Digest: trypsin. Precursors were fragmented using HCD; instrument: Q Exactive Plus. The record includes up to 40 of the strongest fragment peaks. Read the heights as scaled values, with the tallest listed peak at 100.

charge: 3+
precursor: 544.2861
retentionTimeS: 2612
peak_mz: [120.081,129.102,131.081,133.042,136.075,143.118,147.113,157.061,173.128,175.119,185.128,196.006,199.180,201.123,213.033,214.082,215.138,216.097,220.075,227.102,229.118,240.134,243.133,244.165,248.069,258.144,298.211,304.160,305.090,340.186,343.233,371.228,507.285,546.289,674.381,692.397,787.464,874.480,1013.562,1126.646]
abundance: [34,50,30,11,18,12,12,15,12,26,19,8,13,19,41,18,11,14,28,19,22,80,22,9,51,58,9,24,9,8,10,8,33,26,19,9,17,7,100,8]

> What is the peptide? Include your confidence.
SC(cam)GSLLPELKLEER, 0.99

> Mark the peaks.
- 175.119: y1
- 304.160: y2
- 546.289: y4
- 674.381: y5
- 787.464: y6
- 1013.562: y8
- 507.285: y8++
- 1126.646: y9
- 692.397: y12++
- 248.069: b2
- 305.090: b3
- 220.075: a2
- 240.134: internal GSL-H2O
- 258.144: internal GSL
- 340.186: internal LPE
- 371.228: internal ELK
- 133.042: C(cam) immonium